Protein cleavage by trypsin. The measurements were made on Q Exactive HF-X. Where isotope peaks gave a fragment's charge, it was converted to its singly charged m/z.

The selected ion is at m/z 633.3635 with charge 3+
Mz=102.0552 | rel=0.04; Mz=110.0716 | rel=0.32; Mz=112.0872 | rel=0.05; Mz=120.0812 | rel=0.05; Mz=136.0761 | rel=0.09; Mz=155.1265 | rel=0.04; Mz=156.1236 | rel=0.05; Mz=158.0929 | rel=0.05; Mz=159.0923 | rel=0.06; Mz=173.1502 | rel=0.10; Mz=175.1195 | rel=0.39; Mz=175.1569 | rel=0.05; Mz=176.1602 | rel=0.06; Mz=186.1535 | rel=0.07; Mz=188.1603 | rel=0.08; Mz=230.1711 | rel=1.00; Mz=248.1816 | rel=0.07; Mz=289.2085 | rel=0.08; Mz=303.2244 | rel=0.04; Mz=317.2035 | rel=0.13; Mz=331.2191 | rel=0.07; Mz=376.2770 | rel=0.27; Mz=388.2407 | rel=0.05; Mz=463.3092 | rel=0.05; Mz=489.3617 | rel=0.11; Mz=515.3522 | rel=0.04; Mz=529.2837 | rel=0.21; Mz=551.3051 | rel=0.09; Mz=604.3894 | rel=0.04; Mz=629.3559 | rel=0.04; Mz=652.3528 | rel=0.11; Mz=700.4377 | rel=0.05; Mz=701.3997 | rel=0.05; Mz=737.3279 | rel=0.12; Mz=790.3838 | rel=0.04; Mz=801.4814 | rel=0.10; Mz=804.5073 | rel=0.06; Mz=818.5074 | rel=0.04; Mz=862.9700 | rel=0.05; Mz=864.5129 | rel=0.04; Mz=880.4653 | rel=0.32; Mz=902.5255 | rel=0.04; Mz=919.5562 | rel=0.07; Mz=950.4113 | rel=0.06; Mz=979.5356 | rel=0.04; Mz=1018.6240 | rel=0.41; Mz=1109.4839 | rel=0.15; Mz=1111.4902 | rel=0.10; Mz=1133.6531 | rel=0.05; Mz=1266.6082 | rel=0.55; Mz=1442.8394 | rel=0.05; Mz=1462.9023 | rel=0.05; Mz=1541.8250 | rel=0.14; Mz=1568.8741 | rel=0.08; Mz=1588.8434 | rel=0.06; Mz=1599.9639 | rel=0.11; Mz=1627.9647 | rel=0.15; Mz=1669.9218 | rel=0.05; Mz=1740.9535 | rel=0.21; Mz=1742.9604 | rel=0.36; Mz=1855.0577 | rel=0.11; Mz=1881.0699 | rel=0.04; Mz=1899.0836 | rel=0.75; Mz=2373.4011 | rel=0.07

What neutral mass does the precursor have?
1897.069 Da, obtained as 3 × (m/z − 1.00728).

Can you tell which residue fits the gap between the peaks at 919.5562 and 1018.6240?
Delta = 99.0678; match: valine (V) (residue mass 99.0684).

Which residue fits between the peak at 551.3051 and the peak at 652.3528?
The observed gap, 101.0477, agrees with the residue mass of threonine (T), 101.0477.

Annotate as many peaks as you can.
m/z 376.28: y(1)
m/z 818.51: y(5)
m/z 919.56: y(6)
m/z 1018.62: y(7)
m/z 1133.65: y(8)
m/z 331.22: b(1)
m/z 388.24: b(2)
m/z 551.31: b(3)
m/z 652.35: b(4)
m/z 880.47: b(6)
m/z 979.54: b(7)
m/z 515.35: y(2)-NH3
m/z 700.44: y(4)-NH3
m/z 801.48: y(5)-NH3
m/z 902.53: y(6)-NH3
m/z 303.22: a(1)
m/z 112.09: immonium R-NH3
m/z 136.08: immonium Y
m/z 230.17: cleaved tag

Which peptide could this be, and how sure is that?
1. [TMT6plex]-TGYTLDVTTGQRK[TMT6plex] 0.99

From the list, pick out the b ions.
b1, b2, b3, b4, b6 and b7.

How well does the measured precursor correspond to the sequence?
The deviation from the calculated m/z of 633.3631 is +0.6 ppm.